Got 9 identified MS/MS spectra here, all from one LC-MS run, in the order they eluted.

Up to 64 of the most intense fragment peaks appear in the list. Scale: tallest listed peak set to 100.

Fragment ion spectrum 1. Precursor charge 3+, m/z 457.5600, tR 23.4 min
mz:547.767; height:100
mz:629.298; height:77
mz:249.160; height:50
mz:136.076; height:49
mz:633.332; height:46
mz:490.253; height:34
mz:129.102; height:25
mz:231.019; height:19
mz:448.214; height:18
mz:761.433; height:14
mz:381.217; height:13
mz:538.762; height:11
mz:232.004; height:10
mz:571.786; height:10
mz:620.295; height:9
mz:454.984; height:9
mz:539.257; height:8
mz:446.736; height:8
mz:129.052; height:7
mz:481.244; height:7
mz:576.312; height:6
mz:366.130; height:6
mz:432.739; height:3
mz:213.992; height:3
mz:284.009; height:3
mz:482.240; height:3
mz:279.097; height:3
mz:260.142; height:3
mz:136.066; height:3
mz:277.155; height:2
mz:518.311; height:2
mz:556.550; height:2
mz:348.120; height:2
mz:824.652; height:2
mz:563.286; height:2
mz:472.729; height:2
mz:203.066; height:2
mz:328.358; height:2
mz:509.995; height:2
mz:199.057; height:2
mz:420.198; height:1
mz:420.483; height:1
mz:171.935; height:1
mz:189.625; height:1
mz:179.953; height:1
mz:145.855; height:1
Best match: LYDSMKGKGTRD
Posterior probability: 0.90
Ion assignments: y4 at 448.214, y5 at 576.312, y6 at 633.332, y7 at 761.433, y7(2+) at 381.217, y8(2+) at 446.736, y9(2+) at 490.253, y10(2+) at 547.767, y11(2+) at 629.298, b2 at 277.155, y9-H2O(2+) at 481.244, y10-H2O(2+) at 538.762, y10-NH3(2+) at 539.257, y11-H2O(2+) at 620.295, a2 at 249.160, int(DS) at 203.066, int(MK) at 260.142, int(YD) at 279.097, int(YDS-H2O) at 348.120, int(YDS) at 366.130, Y immonium at 136.076

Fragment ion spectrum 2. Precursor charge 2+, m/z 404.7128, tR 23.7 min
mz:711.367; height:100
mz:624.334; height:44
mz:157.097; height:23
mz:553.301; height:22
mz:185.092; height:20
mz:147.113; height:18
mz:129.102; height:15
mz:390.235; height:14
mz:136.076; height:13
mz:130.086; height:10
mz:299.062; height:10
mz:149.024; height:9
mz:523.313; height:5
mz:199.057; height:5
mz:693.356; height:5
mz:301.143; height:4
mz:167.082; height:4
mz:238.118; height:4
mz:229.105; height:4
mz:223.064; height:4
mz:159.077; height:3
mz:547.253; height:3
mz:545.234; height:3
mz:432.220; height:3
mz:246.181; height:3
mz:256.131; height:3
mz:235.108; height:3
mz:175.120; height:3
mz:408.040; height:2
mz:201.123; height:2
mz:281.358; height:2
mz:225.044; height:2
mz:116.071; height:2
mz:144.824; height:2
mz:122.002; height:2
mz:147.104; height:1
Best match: PSAYGSVK
Posterior probability: 0.99
Ion assignments: y1 at 147.113, y2 at 246.181, y4 at 390.235, y5 at 553.301, y6 at 624.334, y7 at 711.367, b2 at 185.092, b3 at 256.131, y1-H2O at 129.102, y1-NH3 at 130.086, y7-H2O at 693.356, b2-H2O at 167.082, b3-H2O at 238.118, b6-H2O at 545.234, a2 at 157.097, int(SA) at 159.077, int(AY) at 235.108, Y immonium at 136.076

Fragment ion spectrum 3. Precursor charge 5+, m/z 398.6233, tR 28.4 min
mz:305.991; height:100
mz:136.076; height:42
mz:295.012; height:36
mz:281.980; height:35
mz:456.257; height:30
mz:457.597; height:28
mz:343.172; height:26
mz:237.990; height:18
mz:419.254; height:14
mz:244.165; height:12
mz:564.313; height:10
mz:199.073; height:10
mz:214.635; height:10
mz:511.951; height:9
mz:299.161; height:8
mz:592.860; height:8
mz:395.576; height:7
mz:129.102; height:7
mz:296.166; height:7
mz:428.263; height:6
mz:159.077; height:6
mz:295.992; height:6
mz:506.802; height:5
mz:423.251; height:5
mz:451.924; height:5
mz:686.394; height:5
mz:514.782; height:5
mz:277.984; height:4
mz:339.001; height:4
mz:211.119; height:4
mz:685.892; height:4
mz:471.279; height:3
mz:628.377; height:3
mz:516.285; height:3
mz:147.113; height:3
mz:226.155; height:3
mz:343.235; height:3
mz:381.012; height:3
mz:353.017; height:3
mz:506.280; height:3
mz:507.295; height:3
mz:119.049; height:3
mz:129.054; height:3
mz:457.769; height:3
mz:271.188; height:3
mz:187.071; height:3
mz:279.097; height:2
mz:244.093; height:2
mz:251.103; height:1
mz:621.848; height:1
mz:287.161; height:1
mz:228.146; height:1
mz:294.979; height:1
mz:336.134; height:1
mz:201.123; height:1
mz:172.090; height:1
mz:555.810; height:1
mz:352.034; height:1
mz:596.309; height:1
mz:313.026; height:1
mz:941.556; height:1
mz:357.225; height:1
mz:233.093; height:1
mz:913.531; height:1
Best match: ARDLYDAGVKRKGTDVPK
Posterior probability: 0.99
Ion assignments: y1 at 147.113, y2 at 244.165, y3 at 343.235, y11(2+) at 592.860, y11(3+) at 395.576, y12(2+) at 628.377, y12(3+) at 419.254, y13(2+) at 685.892, y13(3+) at 457.597, y14(3+) at 511.951, b2 at 228.146, b3 at 343.172, b3(2+) at 172.090, b4 at 456.257, y1-H2O at 129.102, y2-H2O at 226.155, b2-NH3 at 211.119, a4 at 428.263, int(DAG) at 244.093, Y immonium at 136.076, y13(2+) 13C at 686.394

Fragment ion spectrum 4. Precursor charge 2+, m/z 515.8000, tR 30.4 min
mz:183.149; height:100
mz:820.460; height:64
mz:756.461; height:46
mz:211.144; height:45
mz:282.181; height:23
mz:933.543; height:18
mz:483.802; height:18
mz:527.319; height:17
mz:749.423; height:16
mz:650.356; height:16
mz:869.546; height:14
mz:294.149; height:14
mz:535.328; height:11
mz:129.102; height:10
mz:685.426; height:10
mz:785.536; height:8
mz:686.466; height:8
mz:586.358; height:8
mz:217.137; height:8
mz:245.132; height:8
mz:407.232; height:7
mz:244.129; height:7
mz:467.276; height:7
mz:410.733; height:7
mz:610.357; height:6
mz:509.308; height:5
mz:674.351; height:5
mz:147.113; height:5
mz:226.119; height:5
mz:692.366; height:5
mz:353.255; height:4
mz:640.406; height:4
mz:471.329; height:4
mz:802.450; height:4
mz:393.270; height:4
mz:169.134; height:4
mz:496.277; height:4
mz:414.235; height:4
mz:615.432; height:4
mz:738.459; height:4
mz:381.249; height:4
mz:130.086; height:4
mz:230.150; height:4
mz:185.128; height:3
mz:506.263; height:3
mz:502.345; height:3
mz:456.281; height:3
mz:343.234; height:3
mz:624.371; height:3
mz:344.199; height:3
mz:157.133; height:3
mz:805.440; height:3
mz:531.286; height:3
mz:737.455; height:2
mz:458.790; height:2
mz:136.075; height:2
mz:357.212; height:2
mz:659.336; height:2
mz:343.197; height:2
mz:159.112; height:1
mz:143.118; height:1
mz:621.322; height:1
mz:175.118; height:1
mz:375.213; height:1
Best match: PLAVDKIM[Oxidation]K
Posterior probability: 0.99
Ion assignments: y1 at 147.113, y2 at 294.149, y3 at 407.232, y4 at 535.328, y5 at 650.356, y6 at 749.423, y6(2+) at 375.213, y7 at 820.460, y7(2+) at 410.733, y8 at 933.543, y8(2+) at 467.276, b2 at 211.144, b3 at 282.181, b4 at 381.249, b5 at 496.277, b6 at 624.371, b7 at 737.455, y1-H2O at 129.102, y1-NH3 at 130.086, y2-CH4SO at 230.150, y3-CH4SO at 343.234, y4-CH4SO at 471.329, y5-CH4SO at 586.358, y6-CH4SO at 685.426, y7-CH4SO at 756.461, y7-H2O at 802.450, y8-CH4SO at 869.546, a2 at 183.149, a4 at 353.255, precursor-CH4SO(2+) at 483.802, int(LA-CO) at 157.133, int(LA) at 185.128, int(DK) at 244.129, int(VDK) at 343.197, int(DKI) at 357.212, int(AVDK) at 414.235, int(VDKI) at 456.281

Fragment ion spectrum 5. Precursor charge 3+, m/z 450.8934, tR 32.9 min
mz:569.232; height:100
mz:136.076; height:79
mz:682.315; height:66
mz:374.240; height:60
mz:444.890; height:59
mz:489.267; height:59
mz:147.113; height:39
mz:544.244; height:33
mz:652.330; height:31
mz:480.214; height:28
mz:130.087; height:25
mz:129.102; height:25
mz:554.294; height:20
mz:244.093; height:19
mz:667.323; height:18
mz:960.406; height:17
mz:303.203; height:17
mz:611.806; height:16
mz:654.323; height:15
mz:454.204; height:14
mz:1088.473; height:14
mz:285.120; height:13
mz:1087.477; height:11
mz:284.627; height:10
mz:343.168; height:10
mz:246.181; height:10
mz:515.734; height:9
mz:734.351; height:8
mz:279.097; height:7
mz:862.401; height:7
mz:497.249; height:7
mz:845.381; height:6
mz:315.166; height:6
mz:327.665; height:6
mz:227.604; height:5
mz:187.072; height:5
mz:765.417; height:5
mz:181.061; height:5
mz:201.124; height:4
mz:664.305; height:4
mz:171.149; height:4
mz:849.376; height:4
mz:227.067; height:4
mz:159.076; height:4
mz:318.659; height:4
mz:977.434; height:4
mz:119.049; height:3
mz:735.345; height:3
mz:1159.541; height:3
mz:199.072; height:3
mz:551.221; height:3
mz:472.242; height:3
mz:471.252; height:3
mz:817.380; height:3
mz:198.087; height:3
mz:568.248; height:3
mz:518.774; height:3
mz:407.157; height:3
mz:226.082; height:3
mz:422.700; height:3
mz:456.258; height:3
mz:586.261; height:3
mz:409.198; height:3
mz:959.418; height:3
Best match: QDARDLYDAGVK
Posterior probability: 0.99
Ion assignments: y1 at 147.113, y2 at 246.181, y3 at 303.203, y4 at 374.240, y5 at 489.267, y6 at 652.330, y7 at 765.417, y9(2+) at 518.774, y10(2+) at 554.294, y11(2+) at 611.806, b2 at 244.093, b5 at 586.261, b7 at 862.401, b8 at 977.434, y1-H2O at 129.102, y1-NH3 at 130.087, y5-H2O at 471.252, y5-NH3 at 472.242, b2-H2O at 226.082, b2-NH3 at 227.067, b4-NH3 at 454.204, b4-NH3(2+) at 227.604, b5-H2O at 568.248, b5-NH3 at 569.232, b5-H2O(2+) at 284.627, b5-NH3(2+) at 285.120, b6-NH3 at 682.315, b7-NH3 at 845.381, b7-H2O(2+) at 422.700, b8-H2O at 959.418, b8-NH3 at 960.406, b8-H2O(2+) at 480.214, b9-H2O(2+) at 515.734, b10-H2O at 1087.477, b10-NH3 at 1088.473, b10-H2O(2+) at 544.244, precursor-H2O(3+) at 444.890, int(DA-CO) at 159.076, int(DA) at 187.072, int(YD) at 279.097, int(YDAG) at 407.157, int(ARDL) at 456.258, Y immonium at 136.076

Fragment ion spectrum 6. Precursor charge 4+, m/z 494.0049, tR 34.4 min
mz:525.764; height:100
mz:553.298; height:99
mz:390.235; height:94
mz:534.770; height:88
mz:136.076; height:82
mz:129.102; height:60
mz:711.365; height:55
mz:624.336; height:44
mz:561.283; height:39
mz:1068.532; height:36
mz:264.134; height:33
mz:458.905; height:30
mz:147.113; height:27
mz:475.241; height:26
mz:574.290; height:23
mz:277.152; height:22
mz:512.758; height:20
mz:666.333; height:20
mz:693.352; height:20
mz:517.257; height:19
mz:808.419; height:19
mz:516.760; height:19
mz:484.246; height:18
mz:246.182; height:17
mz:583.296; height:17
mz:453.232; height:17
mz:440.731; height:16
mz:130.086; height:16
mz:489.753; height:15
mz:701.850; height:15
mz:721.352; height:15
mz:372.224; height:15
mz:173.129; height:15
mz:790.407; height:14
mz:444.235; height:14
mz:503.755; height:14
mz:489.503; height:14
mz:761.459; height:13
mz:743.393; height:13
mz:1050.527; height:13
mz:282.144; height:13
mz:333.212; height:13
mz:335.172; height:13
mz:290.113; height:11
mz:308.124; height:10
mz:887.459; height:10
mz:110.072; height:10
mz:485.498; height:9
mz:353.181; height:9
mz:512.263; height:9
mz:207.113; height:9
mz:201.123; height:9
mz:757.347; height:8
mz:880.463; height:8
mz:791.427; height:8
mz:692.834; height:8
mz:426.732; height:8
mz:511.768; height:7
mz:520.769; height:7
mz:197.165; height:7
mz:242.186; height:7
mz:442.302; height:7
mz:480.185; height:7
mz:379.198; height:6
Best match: KLSLEGDHSTPPSAYGSVK
Posterior probability: 0.99
Ion assignments: y1 at 147.113, y2 at 246.182, y3 at 333.212, y4 at 390.235, y5 at 553.298, y5(2+) at 277.152, y6 at 624.336, y7 at 711.365, y8 at 808.419, b2 at 242.186, b4 at 442.302, b7 at 743.393, b8(2+) at 440.731, b9(2+) at 484.246, b10 at 1068.532, b10(2+) at 534.770, b11(2+) at 583.296, y1-H2O at 129.102, y1-NH3 at 130.086, y4-H2O at 372.224, y7-H2O at 693.352, y8-H2O at 790.407, y9-H2O at 887.459, y9-H2O(2+) at 444.235, y14-H2O(2+) at 692.834, y15-H2O(2+) at 757.347, b9-H2O(2+) at 475.241, b10-H2O at 1050.527, b10-H2O(2+) at 525.764, b11-H2O(2+) at 574.290, b13-H2O(2+) at 666.333, b14-H2O(2+) at 701.850, precursor-H2O(4+) at 489.503, precursor-NH3(4+) at 489.753, int(LS-CO) at 173.129, int(LS) at 201.123, int(PPS-H2O) at 264.134, int(PPS) at 282.144, int(YGS-H2O) at 290.113, int(YGS) at 308.124, int(PPSA) at 353.181, H immonium at 110.072, Y immonium at 136.076

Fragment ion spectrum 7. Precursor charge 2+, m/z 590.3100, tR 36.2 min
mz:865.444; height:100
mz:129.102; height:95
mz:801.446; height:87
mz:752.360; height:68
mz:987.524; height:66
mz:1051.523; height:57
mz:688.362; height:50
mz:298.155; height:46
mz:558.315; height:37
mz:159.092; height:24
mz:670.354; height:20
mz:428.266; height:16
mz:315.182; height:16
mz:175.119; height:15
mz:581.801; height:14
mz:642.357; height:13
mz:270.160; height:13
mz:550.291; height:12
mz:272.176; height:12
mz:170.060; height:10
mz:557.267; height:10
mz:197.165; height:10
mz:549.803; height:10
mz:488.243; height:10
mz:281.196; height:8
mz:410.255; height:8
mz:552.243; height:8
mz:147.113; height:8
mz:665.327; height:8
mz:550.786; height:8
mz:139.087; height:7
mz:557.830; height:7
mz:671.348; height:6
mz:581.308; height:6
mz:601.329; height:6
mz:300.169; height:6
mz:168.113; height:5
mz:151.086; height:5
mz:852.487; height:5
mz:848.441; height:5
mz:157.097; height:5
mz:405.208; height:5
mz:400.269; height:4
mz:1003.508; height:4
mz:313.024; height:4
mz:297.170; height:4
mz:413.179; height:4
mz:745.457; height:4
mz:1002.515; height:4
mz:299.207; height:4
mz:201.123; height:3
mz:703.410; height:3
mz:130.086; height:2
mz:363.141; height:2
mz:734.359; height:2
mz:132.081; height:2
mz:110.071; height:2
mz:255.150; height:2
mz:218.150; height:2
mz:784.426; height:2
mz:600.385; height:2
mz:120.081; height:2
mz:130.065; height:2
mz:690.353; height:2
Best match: KWISIM[Oxidation]TER
Posterior probability: 0.90
Ion assignments: y1 at 175.119, y3 at 405.208, y4 at 552.243, y5 at 665.327, y6 at 752.360, y7 at 865.444, y8 at 1051.523, b2 at 315.182, b3 at 428.266, y4-CH4SO at 488.243, y5-CH4SO at 601.329, y6-CH4SO at 688.362, y7-CH4SO at 801.446, y8-CH4SO at 987.524, b2-H2O at 297.170, b2-NH3 at 298.155, b3-H2O at 410.255, a3 at 400.269, precursor-CH4SO(2+) at 558.315, precursor-H2O(2+) at 581.308, precursor-NH3(2+) at 581.801, int(IS) at 201.123, int(WI-CO) at 272.176, int(WI) at 300.169, W immonium at 159.092

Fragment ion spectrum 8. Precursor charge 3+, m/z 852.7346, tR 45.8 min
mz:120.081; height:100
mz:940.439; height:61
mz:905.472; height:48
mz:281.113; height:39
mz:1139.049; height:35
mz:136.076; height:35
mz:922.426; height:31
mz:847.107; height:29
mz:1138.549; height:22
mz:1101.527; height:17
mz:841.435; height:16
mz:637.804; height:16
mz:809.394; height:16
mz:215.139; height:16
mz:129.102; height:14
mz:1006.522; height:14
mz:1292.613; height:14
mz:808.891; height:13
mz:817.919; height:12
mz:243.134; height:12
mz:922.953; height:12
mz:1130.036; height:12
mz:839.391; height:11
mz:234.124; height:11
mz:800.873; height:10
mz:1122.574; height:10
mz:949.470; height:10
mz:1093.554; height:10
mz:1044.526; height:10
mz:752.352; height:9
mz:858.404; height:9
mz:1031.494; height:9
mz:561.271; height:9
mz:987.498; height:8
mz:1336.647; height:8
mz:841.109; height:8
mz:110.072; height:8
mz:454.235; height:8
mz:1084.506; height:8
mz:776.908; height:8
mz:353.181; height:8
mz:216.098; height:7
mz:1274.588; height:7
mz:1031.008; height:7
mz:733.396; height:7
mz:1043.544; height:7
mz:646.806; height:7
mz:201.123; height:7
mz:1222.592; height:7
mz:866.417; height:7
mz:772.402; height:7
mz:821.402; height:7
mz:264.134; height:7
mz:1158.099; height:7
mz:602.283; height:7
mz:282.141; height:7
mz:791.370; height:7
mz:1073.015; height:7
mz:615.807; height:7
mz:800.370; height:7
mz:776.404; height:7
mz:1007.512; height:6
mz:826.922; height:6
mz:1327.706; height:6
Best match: LSLEGDHSTPPSAYGSVKAYTNFD
Posterior probability: 0.90
Ion assignments: y2 at 281.113, y7 at 858.404, y10 at 1101.527, y15(2+) at 808.891, b2 at 201.123, b7 at 752.352, b8 at 839.391, b9 at 940.439, b13 at 1292.613, b13(2+) at 646.806, b16(2+) at 800.370, b19(2+) at 949.470, b20(2+) at 1031.008, b22(2+) at 1138.549, y10-NH3 at 1084.506, b9-H2O at 922.426, b12-H2O(2+) at 602.283, b13-H2O at 1274.588, b13-H2O(2+) at 637.804, b16-H2O(2+) at 791.370, b21-NH3(2+) at 1073.015, b22-NH3(2+) at 1130.036, int(LE-CO) at 215.139, int(TN) at 216.098, int(LE) at 243.134, int(PPSA) at 353.181, H immonium at 110.072, F immonium at 120.081, Y immonium at 136.076, b16(2+) 13C at 800.873, y15(2+) 13C at 809.394, b22(2+) 13C at 1139.049

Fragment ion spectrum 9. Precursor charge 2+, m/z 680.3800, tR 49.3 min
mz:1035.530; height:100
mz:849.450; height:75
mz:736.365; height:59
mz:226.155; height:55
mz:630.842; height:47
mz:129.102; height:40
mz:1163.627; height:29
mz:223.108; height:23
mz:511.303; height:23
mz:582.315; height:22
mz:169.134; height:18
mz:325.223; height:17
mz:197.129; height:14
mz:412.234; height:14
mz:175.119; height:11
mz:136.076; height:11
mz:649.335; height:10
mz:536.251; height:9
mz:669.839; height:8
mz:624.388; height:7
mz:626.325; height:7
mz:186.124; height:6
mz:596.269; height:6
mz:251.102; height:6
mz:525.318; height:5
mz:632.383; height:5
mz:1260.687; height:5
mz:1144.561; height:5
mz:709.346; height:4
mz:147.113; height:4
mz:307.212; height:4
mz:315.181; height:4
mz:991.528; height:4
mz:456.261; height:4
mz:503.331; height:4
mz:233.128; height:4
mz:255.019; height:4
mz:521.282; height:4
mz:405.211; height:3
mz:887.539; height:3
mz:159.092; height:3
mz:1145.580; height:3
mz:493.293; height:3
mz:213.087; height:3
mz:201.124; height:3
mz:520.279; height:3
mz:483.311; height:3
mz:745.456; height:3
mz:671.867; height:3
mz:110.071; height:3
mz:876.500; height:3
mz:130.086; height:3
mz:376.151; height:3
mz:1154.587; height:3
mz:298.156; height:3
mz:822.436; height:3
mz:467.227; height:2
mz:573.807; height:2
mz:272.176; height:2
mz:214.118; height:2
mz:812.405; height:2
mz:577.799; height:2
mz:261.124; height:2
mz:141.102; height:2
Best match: VPKWISIMTER
Posterior probability: 0.90
Ion assignments: y1 at 175.119, y3 at 405.211, y4 at 536.251, y5 at 649.335, y6 at 736.365, y7 at 849.450, y8 at 1035.530, y9 at 1163.627, y9(2+) at 582.315, y10 at 1260.687, y10(2+) at 630.842, b2 at 197.129, b3 at 325.223, b4 at 511.303, b5 at 624.388, y9-NH3(2+) at 573.807, b3-H2O at 307.212, b4-H2O at 493.293, a2 at 169.134, a4 at 483.311, precursor-NH3(2+) at 671.867, int(IS) at 201.124, int(PK) at 226.155, int(KW) at 315.181, int(PKW) at 412.234, int(PKWI) at 525.318, W immonium at 159.092

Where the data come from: The sample analysed here came from Homo sapiens. Fragmentation mode: HCD.